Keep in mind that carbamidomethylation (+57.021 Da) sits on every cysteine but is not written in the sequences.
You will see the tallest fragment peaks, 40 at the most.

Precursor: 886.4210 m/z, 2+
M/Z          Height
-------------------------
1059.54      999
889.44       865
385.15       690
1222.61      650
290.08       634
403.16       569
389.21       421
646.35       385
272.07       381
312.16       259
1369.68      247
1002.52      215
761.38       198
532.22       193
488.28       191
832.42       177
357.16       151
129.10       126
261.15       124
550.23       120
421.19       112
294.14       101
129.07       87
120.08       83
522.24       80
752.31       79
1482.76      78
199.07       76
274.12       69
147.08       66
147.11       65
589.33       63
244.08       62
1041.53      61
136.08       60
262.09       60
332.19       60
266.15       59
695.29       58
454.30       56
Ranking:
- ECLFYGLGADGTVGANK	99%
Molecular formula: C77H118N20O26S; Calculated mass: 1770.8247 Da; Precursor error: +1.6 ppm; Explained intensity: 91%; Bond coverage: 15 of 16; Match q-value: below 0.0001; Order taken from the database: E1-C2
Annotated peaks: imm F (120.08); internal-GA (129.07); y1-H2O (129.10); imm Y (136.08); y1 (147.11); y2 (261.15); a2 (262.09); b2-H2O (272.07); internal-CL (274.12); b2 (290.08); y3 (332.19); b3-H2O (385.15); y4 (389.21); b3 (403.16); internal-CLF (421.19); y5 (488.28); a4 (522.24); b4-H2O (532.22); b4 (550.23); y6 (589.33); y7 (646.35); b5-H2O (695.29); b6-H2O (752.31); y8 (761.38); y9 (832.42); y10 (889.44); y11 (1002.52); y12-H2O (1041.53); y12 (1059.54); y13 (1222.61); y14 (1369.68); y15 (1482.76)

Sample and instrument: Species listed for the study: Sulfurospirillum multivorans and Sulfurospirillum cavolei NBRC 109482. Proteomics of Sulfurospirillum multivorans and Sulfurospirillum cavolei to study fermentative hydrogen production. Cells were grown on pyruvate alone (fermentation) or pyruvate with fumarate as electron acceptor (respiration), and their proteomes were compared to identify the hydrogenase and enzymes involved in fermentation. The sample: material: cells; extract: crude extract, short SDS gel cleanup. Peptides were produced with trypsin as the protease. Instrument: Orbitrap Fusion (fragmentation by HCD).